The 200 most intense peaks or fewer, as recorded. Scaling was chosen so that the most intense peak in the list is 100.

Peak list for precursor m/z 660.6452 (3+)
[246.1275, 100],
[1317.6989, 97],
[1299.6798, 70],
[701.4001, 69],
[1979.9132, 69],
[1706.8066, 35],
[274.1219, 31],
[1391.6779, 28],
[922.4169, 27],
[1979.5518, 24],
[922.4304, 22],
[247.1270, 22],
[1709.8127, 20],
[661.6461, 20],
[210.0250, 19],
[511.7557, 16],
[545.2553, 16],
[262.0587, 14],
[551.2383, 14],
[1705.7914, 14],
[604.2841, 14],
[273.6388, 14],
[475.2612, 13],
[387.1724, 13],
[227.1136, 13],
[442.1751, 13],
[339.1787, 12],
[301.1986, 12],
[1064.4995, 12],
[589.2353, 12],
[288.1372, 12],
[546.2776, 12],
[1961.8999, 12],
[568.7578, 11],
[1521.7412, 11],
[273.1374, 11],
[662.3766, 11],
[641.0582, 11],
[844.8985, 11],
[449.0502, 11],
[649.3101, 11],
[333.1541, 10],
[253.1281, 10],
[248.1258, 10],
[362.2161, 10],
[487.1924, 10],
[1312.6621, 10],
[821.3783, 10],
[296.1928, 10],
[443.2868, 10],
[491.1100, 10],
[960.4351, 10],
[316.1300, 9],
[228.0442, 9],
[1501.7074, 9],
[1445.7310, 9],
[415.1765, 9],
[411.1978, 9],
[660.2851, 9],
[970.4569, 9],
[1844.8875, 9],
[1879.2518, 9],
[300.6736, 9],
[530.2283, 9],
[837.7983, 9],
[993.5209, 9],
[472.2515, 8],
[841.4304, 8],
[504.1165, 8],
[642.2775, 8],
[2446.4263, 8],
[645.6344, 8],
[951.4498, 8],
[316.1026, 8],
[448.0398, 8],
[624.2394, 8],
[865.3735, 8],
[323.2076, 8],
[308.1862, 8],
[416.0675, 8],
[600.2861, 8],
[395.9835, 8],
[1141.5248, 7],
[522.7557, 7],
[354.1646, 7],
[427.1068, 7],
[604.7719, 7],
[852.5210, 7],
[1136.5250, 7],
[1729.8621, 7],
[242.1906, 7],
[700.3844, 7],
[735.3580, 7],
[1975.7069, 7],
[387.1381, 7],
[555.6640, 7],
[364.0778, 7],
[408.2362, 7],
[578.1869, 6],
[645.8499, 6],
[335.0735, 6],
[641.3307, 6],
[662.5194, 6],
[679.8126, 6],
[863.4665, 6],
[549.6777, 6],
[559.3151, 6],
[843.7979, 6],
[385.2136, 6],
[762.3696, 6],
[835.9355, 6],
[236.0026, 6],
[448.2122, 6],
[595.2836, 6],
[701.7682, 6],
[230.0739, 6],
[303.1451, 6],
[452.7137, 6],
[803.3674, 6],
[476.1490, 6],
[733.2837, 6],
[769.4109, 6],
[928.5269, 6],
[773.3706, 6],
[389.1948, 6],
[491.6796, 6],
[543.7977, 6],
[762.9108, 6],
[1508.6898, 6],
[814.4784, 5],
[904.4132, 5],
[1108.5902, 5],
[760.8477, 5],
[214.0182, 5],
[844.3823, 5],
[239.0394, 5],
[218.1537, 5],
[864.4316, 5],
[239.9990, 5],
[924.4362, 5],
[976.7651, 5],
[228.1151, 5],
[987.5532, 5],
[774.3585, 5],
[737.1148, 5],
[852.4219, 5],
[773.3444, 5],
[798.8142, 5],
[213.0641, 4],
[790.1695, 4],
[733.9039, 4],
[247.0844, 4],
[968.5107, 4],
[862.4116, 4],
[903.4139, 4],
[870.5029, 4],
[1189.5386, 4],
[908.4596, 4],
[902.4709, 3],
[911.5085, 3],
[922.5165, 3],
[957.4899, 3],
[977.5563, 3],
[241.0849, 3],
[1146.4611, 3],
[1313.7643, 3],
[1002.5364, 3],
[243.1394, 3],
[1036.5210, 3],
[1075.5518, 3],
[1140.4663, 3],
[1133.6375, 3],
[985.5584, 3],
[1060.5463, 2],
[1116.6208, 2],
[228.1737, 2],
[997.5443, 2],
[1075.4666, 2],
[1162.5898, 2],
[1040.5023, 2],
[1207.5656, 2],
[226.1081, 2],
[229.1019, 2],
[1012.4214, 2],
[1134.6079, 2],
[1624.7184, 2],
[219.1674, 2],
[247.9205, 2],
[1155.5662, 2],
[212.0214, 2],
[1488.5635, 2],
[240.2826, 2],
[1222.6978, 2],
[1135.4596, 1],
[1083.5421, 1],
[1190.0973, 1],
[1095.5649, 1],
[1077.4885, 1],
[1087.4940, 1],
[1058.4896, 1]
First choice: C[+57.0215]LWEALADVTNDDMAKK
Reliability: 90%
Chemical formula: C84H134N22O29S2 | Monoisotopic mass: 1978.9128 Da | Precursor error: +0.5 ppm | Matched intensity: 22% | Backbone bonds with an ion: 6 of 16 | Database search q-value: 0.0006 | Source protein: DnaJ homolog 1, mitochondrial (MDJ1, P35191)
Peaks accounted for: 246.1275 a2; 274.1219 b2; 411.1978 y7++; 452.7137 y8-H2O++; 568.7578 y10++; 589.2353 b4; 595.2836 y11-H2O++; 604.2841 y11++; 642.2775 b5-H2O; 773.3706 b6; 803.3674 y7-H2O; 821.3783 y7; 844.8985 y15-H2O++; 904.4132 y8-H2O; 922.4304 y8; 1040.5023 b9-H2O; 1058.4896 b9; 1136.5250 y10; 1141.5248 b10-H2O; 1189.5386 y11-H2O; 1207.5656 y11; 1391.6779 y13; 1706.8066 y15; 1979.9132 prec

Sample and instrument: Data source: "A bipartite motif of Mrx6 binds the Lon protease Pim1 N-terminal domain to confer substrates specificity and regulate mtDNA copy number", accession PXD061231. The sample is from Saccharomyces cerevisiae. Experimental condition: material: mitochondria. The protease here was trypsin. Instrument used: impact II. Processing: isotope clusters collapsed and converted to charge 1; other peaks left as measured.